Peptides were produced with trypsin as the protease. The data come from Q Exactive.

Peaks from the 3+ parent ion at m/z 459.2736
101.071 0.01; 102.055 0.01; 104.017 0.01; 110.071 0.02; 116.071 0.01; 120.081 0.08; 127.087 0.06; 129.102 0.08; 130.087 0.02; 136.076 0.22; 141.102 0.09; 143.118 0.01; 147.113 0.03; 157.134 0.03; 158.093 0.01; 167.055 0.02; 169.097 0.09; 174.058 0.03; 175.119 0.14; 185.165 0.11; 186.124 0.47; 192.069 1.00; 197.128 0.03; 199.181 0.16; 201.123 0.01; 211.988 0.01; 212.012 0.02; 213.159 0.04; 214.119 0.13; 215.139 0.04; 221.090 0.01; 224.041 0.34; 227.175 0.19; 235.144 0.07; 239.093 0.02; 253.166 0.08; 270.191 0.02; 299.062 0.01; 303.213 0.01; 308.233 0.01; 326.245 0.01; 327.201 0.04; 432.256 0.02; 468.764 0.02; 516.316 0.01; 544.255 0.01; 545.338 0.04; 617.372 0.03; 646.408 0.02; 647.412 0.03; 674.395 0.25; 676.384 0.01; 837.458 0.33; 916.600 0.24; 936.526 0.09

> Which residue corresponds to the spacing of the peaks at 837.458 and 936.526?
Observed 99.068, residue mass 99.068, matched to valine (V).

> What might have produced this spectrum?
NVLLVYGGGSIKR
Match probability: 0.99

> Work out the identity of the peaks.
186.124: a2, 837.458: y8, 674.395: y7, 136.076: immonium Y, 175.119: y1, 214.119: b2, 936.526: y9, 327.201: b3, 617.372: y6, 468.764: y9 2+, 303.213: y2, 158.093: y1-NH3, 326.245: internal-VLL

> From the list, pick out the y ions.
y1, y2, y6, y7, y8 and y9.

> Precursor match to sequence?
The computed m/z is 459.2734; the error is therefore +0.5 ppm.